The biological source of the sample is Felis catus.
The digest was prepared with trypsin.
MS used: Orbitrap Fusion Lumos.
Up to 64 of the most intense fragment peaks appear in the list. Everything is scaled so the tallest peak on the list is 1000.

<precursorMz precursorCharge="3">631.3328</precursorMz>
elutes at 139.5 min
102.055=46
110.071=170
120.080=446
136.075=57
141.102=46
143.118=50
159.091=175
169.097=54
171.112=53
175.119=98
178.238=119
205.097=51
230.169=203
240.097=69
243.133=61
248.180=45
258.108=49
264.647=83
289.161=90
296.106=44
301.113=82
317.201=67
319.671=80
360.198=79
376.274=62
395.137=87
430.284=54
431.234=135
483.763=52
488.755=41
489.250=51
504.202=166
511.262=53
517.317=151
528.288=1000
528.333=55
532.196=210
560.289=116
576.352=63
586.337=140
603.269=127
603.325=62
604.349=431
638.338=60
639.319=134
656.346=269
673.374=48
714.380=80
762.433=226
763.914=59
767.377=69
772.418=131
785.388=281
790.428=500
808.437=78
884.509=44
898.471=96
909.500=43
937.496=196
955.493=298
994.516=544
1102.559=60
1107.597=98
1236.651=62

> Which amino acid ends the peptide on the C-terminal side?
R (arginine).

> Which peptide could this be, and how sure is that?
{"[+229.1629]-SLSSWFGLEQPAAGGR": "99%"}

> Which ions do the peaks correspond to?
528.29 is y6 | 994.52 is b7 | 790.43 is b5 | 120.08 is immonium F | 604.35 is b4 | 955.49 is y10 | 785.39 is y8 | 656.35 is y7 | 762.43 is a5 | 230.17 is cleaved tag | 937.50 is b6 | 159.09 is immonium W | 517.32 is b3 | 586.34 is b4-H2O | 431.23 is y5 | 639.32 is y7-NH3 | 772.42 is b5-H2O | 175.12 is y1 | 1107.60 is b8 | 898.47 is y9 | 289.16 is y3 | 264.65 is y6²⁺ | 360.20 is y4 | 240.10 is int EQ-H2O | 767.38 is y8-H2O | 317.20 is b1 | 576.35 is a4 | 1236.65 is b9 | 243.13 is int LE | 1102.56 is y11 | 430.28 is b2 | 169.10 is int PA | 171.11 is int GL | 511.26 is y6-NH3 | 205.10 is int FG | 143.12 is int GL-CO | 258.11 is int EQ | 141.10 is int PA-CO | 102.06 is immonium E | 909.50 is a6

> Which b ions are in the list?
b1, b2, b3, b4, b5, b6, b7, b8 and b9.

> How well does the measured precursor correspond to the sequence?
Compared with the calculated m/z (631.3336), the error amounts to -1.3 ppm.